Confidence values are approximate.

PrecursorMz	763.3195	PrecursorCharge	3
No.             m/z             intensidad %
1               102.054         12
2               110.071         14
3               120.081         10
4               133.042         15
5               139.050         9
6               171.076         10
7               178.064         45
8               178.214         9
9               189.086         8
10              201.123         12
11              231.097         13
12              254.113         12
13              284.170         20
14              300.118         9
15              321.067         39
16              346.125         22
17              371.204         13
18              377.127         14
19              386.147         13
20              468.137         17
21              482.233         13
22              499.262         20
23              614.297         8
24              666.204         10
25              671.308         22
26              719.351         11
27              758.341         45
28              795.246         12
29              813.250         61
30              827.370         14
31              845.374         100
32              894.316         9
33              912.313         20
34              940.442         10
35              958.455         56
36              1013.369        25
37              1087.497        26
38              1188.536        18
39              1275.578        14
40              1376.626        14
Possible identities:
1. C(+57.02)C(+57.02)FSEEVTSTELSSGDQSHK (secure, 99%)
Mods: carbamidomethylation on C1 and carbamidomethylation on C2; Formula: C91H142N26O39S2; Precursor error: -0.1 ppm; Bond coverage: 14 of 19; Residues whose order the peaks leave open: S4-E6, G15-D16, H19-K20
Identified fragments:
y8: 845.374
b6: 813.250
y9: 958.455
y7: 758.341
b2: 321.067
y10: 1087.497
b8: 1013.369
y6: 671.308
int SEE: 346.125
y2: 284.170
b7: 912.313
y4: 499.262
y11: 1188.536
b3: 468.137
a1: 133.042
y13: 1376.626
y12: 1275.578
imm H: 110.071
y8-H2O: 827.370
y4-NH3: 482.233
int TE: 231.097
y3: 371.204
int VT: 201.123
imm E: 102.054
b6-H2O: 795.246
imm F: 120.081
int TS-H2O: 171.076
b5-H2O: 666.204
y9-H2O: 940.442
b7-H2O: 894.316
int TS: 189.086

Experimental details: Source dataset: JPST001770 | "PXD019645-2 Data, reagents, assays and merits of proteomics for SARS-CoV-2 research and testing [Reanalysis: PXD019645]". enzyme=trypsin. Acquisition instrument: Orbitrap Fusion Lumos.